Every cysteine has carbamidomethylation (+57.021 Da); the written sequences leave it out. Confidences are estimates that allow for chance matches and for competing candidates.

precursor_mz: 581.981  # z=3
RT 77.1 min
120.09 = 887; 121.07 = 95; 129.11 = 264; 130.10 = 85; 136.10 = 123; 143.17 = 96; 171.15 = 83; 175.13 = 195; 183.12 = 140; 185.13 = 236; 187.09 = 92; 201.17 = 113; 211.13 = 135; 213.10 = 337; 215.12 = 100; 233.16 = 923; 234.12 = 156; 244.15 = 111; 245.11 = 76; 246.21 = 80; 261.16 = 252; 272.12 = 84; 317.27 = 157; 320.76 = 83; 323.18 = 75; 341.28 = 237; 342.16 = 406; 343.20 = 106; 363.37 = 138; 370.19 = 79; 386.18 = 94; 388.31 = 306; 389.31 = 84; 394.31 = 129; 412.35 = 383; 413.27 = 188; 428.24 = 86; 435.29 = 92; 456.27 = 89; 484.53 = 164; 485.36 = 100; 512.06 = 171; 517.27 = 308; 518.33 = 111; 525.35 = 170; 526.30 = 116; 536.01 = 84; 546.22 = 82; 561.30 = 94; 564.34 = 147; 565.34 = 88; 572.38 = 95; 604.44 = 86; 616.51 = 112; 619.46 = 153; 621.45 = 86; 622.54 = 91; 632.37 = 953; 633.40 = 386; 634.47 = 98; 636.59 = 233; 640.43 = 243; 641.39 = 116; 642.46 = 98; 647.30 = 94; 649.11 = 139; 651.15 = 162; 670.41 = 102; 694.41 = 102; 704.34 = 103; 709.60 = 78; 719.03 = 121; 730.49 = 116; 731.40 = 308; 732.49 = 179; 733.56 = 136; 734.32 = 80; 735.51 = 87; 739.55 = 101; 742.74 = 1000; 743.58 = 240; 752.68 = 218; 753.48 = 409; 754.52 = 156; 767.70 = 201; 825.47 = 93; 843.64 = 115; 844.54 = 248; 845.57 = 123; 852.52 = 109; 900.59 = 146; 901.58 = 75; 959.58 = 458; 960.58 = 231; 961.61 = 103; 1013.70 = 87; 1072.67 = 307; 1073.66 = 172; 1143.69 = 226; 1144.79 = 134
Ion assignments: 175.13 [y1 +R] | 246.21 [y2 +A] | 317.27 [y3 +A] | 388.31 [y4 +A] | 517.27 [y5 +E] | 632.37 [y6 +D] | 731.40 [y7 +V] | 844.54 [y8 +L] | 959.58 [y9 +D] | 1072.67 [y10 +I] | 1143.69 [y11 +A] | 572.38 [y11²⁺] | 636.59 [y12²⁺ +K] | 742.74 [y14²⁺ +PD] | 261.16 [b2 +FL] | 900.59 [b8] | 1013.70 [b9 +L] | 370.19 [y4-H2O] | 233.16 [a2] | 120.09 [imm. F] | 389.31 [y4 13C] | 518.33 [y5 13C] | 633.40 [y6 13C] | 732.49 [y7 13C] | 845.57 [y8 13C] | 901.58 [b8 13C] | 960.58 [y9 13C] | 1073.66 [y10 13C] | 1144.79 [y11 13C]
Match: FLPDKAIDLVDEAAAR - near certain
Modified residues: none | Molecular formula: C78H126N20O25 | Protein match: ClpB, putative (TGME49_275690, S8FDW1) | Observed mass: 1742.921 Da

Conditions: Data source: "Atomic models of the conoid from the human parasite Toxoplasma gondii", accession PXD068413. The sample material stems from Toxoplasma gondii. Digestion of the proteins employed trypsin. Recorded on Orbitrap Eclipse. MS2 resolution: low (0.5 m/z tolerance).